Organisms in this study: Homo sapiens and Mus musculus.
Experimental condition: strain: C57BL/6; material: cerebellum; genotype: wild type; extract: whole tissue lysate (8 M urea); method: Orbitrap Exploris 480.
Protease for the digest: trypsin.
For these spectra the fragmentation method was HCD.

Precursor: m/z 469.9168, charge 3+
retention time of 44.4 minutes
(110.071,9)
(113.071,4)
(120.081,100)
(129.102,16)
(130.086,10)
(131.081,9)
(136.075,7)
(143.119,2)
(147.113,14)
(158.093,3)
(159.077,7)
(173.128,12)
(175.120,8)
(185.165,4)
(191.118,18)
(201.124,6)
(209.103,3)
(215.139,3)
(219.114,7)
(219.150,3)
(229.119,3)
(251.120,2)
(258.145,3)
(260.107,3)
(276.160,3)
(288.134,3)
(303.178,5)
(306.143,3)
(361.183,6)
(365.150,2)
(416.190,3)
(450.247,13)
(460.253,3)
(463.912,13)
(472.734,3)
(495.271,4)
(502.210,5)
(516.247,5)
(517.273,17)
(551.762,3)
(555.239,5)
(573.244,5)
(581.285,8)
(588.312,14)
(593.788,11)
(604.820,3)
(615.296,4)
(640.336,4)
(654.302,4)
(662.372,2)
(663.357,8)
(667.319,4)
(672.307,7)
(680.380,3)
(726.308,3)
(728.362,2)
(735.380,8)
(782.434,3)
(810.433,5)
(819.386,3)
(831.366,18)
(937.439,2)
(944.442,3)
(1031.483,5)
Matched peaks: 175.120 y1, 303.178 y3, 450.247 y4, 581.285 y5, 728.362 y6, 604.820 y11++, 640.336 y12++, 680.380 b7, 158.093 y1-NH3, 495.271 b5-NH3, 662.372 b7-H2O, 663.357 b7-NH3, 810.433 b8-NH3, 463.912 precursor-H2O+++, 120.081 F immonium
Matches:
* QAVRGPAFMFGAR (prob. 99%)
Molecular formula: C63H98N20O15S
Calculated monoisotopic mass: 1406.7241 Da
Precursor error: +3.2 ppm
Bonds covered: 7 of 12
Species: Mus musculus
Observed mass: 1406.729 Da
Order not fixed by the main ion series: V3-A7, G11-A12